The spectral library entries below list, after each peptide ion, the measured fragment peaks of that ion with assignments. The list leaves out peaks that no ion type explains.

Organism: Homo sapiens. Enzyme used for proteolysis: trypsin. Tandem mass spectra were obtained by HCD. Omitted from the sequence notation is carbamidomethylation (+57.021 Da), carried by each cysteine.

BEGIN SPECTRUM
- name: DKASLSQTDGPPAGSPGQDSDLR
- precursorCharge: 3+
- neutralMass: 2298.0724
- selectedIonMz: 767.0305
175.119=9 y1
288.201=27 y2
444.212=43 y8++
515.279=6 b5
648.811=11 y13++
663.307=6 b14++
698.327=6 b15-NH3++
730.369=9 b7
734.848=100 y15++
790.362=11 y7
887.420=78 y8
974.456=7 y9
1003.460=19 b10
1031.459=32 y10
1199.555=27 y12
1412.670=9 b15
END SPECTRUM
Confidence: very strong